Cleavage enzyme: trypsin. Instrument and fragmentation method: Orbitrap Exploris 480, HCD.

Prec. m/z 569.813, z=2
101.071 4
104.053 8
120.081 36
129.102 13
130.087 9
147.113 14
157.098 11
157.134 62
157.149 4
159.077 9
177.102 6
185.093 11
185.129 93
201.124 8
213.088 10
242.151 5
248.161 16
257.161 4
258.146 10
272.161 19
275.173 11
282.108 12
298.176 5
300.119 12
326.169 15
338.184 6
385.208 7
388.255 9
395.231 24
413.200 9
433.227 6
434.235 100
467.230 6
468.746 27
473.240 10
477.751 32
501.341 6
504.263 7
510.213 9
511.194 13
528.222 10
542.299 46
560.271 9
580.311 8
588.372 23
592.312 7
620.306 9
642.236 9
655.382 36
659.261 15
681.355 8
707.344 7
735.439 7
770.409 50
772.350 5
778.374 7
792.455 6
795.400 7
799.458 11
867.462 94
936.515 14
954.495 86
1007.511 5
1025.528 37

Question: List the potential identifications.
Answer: LASPDIFFTK (confidence 99%)

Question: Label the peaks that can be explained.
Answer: y7++ at 434.235; y7 at 867.462; b2 at 185.129; y8 at 954.495; a2 at 157.134; y6 at 770.409; y4 at 542.299; y9 at 1025.528; imm. F at 120.081; y5 at 655.382; y8++ at 477.751; y8-H2O++ at 468.746; y3 at 395.231; b3 at 272.161; y2 at 248.161; PDI internal at 326.169; y1 at 147.113; y1-H2O at 129.102; SPD-H2O internal at 282.108; SPD internal at 300.119; SP-CO internal at 157.098; SP internal at 185.093; PD internal at 213.088; PDIF internal at 473.240; y1-NH3 at 130.087; PDIFF internal at 620.306; AS internal at 159.077; y9-H2O++ at 504.263
Probably co-isolated: QFHDMLGSGFSLIQK, charge 3, m/z 569.96; its peaks: y2 at 275.173; y3 at 388.255; y4 at 501.341; b4 at 528.222; y5 at 588.372; b5 at 659.261; y6 at 735.439; b6 at 772.350; y9 at 936.515